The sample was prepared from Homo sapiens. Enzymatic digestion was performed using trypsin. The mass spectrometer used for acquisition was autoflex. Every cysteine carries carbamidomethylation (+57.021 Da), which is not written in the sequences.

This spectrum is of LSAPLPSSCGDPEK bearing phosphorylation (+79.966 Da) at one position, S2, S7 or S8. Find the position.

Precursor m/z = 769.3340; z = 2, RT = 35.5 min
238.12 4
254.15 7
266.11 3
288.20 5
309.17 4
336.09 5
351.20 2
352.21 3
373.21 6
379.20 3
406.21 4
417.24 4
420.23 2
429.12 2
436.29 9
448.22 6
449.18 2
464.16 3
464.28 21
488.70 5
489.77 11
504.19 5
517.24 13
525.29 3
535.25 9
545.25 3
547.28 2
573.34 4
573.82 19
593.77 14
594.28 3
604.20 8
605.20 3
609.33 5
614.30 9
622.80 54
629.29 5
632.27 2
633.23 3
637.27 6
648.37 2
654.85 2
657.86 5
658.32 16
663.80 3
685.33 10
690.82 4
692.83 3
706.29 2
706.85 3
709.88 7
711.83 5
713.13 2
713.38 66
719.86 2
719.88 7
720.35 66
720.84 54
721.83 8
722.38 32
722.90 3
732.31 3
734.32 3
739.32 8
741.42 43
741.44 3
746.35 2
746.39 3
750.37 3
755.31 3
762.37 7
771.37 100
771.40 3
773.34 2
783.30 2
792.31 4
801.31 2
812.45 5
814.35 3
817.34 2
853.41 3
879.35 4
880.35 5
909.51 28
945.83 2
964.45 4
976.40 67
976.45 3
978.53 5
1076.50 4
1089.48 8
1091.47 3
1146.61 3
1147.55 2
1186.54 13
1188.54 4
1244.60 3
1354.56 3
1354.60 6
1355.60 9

When tested against y11^2+ at 593.77, y9 at 976.40 and y11 at 1186.54, the placement at S2 holds and the placement at S7 does not. y11^2+ at 593.77, y9 at 976.40 and y11 at 1186.54: consistent with S2, not with S8. The modification resides on S2; written in full, LS[Phospho]APLPSSCGDPEK.

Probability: 99%
Identified fragments:
254.15 b3-98
351.20 b4-98
373.21 y3
449.18 b4
464.28 b5-98
488.70 y9^2+
545.25 y5
593.77 y11^2+
604.20 internal PSSCGD
629.29 y12^2+
648.37 b7-98
663.80 y13-98^2+
720.35 precursor-98^2+
746.35 b7
792.31 y7
879.35 y8
976.40 y9
1089.48 y10
1186.54 y11